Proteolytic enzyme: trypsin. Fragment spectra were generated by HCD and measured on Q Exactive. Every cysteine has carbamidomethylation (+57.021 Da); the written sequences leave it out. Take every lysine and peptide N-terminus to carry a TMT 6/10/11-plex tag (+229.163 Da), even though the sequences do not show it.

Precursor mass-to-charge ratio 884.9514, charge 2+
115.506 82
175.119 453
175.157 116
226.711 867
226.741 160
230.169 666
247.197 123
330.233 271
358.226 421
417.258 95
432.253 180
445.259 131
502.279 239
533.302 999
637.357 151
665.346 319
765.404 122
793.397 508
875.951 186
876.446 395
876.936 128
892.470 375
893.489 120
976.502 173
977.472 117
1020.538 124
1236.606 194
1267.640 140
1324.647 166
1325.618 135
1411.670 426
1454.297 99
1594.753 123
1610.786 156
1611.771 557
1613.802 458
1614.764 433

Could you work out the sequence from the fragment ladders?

With a charge of 2+, the precursor at m/z 884.9514 amounts to 1767.888 Da as a neutral molecule.

y series, read from the C-terminus, beginning at water plus a proton (19.018):
y1 175.119: +156.101 = R
y? 432.253: +257.134 = a gap that may be A + W, or R + T (this step gives no order)
y? 533.302: +101.049 = T
y? 976.502: +443.200 = an unread stretch
y? 1267.640: +291.138 = a gap that may be Q + Y (this step gives no order)
y? 1324.647: +57.007 = G
y? 1411.670: +87.023 = S
What remains between the final y ion and the whole peptide (MH+)? 357.23 = Q with the terminal +229.16

b series (read from the N-terminus; start 1.007, a proton):
b1 358.226: +357.219 = Q with the terminal +229.16
b2 445.259: +87.033 = S
b3 502.279: +57.020 = G
b4 665.346: +163.067 = Y
b5 793.397: +128.051 = Q
b6 892.470: +99.073 = V
b7 1020.538: +128.068 = Q
b9 1236.606: +216.068 = a gap that may be D + T, or E + S (this step gives no order)

Result: QSGYQVQ(216.068 Da)T(257.134 Da)R, incomplete where a mass is shown.

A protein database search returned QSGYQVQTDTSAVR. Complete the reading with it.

216.068 = TD (calculated 216.075)
257.134 = SAV (calculated 257.138)
Whole peptide: calculated 1767.895 Da, measured 1767.888.

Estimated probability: 99%
Fragment ions: y1 at 175.119, y4 at 432.253, y5 at 533.302, y9 at 976.502, y11 at 1267.640, y12 at 1324.647, y13 at 1411.670, b1 at 358.226, b2 at 445.259, b3 at 502.279, b4 at 665.346, b5 at 793.397, b6 at 892.470, b7 at 1020.538, b9 at 1236.606, b13 at 1594.753, a1 at 330.233, a2 at 417.258, a4 at 637.357, a5 at 765.404, p-H2O 2+ at 875.951, p-NH3 2+ at 876.446, tag ion at 230.169, p-NH3 2+ isotope at 876.936